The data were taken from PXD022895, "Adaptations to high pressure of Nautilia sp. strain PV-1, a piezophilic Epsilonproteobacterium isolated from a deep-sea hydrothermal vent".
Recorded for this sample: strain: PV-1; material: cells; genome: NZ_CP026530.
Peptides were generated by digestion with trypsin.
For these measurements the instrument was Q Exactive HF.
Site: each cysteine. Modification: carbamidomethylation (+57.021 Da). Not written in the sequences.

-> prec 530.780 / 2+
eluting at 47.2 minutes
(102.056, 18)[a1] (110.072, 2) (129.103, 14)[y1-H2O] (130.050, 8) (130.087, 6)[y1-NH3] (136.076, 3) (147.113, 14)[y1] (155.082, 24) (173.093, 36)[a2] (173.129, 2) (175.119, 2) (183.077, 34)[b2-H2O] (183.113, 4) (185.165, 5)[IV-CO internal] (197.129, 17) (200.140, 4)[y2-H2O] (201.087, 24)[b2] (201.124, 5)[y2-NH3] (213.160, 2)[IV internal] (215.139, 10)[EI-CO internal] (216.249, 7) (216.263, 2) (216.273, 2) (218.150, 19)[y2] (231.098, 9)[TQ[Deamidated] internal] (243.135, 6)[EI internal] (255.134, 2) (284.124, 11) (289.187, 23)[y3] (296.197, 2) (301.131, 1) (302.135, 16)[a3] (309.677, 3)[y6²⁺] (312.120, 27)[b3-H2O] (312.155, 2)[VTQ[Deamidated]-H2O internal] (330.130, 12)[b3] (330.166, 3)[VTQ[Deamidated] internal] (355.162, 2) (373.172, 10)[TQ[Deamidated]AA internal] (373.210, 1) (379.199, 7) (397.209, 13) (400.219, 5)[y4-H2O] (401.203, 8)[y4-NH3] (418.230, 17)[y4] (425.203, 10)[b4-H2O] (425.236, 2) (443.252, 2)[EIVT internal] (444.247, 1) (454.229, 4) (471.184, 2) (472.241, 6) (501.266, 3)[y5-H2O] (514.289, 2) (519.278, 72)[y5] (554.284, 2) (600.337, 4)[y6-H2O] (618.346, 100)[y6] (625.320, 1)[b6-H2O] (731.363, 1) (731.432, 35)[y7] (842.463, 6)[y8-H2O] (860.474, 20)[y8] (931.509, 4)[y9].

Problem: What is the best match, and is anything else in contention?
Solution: EAEIVTQ[Deamidated]AAK [confident, 99%]

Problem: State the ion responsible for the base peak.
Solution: Ion: y6. m/z: 618.346. Corresponds to the last 6 residues (VTQAAK), charge 1+.

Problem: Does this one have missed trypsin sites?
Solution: None present.